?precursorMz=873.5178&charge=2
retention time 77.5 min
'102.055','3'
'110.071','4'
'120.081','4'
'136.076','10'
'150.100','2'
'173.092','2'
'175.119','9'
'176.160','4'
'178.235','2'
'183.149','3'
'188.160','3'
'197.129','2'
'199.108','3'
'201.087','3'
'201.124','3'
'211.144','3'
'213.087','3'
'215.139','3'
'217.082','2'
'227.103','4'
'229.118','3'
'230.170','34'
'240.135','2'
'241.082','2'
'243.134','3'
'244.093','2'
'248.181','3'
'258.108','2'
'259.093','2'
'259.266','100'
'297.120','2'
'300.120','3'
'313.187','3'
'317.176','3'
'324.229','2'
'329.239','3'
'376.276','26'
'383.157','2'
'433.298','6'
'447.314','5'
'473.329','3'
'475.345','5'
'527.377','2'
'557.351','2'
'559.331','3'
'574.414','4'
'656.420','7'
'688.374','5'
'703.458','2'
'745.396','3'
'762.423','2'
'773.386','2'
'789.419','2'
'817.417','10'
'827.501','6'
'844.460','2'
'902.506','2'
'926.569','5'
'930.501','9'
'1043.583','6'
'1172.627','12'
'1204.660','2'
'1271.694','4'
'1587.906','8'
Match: [TMT6plex]-TK[Succinyl]EELLEVVK[TMT6plex], 90%
Modified residues: a TMT 6/10/11-plex tag on the N-terminus, succinylation on K2 and a TMT 6/10/11-plex tag on K10
Calculated mass: 1745.0228 Da
Precursor error: -1.0 ppm
Explained intensity: 33%
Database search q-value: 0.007
Organism: Bacillus subtilis
Neutral mass: 1745.021 Da
Order not fixed by the main ion series: T1-K2
Explained peaks: 102.055 [immonium E], 230.170 [cleaved tag], 376.276 [y1], 475.345 [y2], 559.331 [b2], 574.414 [y3], 688.374 [b3], 703.458 [y4], 789.419 [a4], 817.417 [b4], 902.506 [a5], 930.501 [b5], 1043.583 [b6], 1172.627 [b7], 1271.694 [b8]

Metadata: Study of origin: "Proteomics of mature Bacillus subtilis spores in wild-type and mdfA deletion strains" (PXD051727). The sample was sourced from Bacillus subtilis PY79. The sample: strain: PY79; material: mature spores; extract: high pH reversed-phase peptide fraction; fraction: 1. The digest was prepared with trypsin. Instrument of acquisition: Orbitrap Fusion.